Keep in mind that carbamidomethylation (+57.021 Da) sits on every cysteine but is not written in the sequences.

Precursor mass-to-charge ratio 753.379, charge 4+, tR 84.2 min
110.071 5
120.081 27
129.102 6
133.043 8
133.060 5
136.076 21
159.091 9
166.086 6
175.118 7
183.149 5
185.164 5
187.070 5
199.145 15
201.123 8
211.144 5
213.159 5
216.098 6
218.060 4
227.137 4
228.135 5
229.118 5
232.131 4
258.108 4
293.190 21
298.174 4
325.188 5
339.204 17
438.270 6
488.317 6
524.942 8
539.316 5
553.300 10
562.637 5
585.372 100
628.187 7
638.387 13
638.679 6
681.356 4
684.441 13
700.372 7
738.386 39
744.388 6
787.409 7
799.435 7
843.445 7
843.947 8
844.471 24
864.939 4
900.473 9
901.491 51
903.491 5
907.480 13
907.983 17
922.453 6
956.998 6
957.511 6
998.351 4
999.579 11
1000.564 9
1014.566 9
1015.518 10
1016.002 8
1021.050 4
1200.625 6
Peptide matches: {"LSPIQVDFVSYM(+15.99)DDLAGEIGCVPSLLR": "confident"}
PTMs: oxidation on M12 | Intensity explained: 58% | Bonds covered: 13 of 26 | Residues whose order the peaks leave open: L1-S2, I4-Q5, D7-F8, V9-A16, G17-E18, S24-L26
Peak assignments:
120.08 F immonium
133.04 C(cam) immonium
136.08 Y immonium
175.12 y1
183.15 internal PI-CO
187.07 internal GE
201.12 b2
211.14 internal PI
218.06 internal GC
228.14 internal QV
229.12 internal DL
258.11 internal AGE
293.19 y5²⁺
298.17 b3
339.20 internal PIQ
438.27 internal PIQV
488.32 y4
539.32 b5
553.30 internal PIQVD
585.37 y5
638.39 b6
684.44 y6
844.47 y7
900.47 b8
901.49 y8
1014.57 y9
1200.63 y11

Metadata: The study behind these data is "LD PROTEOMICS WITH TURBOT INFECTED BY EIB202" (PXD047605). Organism: Scophthalmus maximus. Sample details: material: liver lipid droplets; time: 48 hours post-injection; treatment: PBS injection (control). The digesting enzyme was trypsin. Spectra from Q Exactive HF, fragmentation method HCD.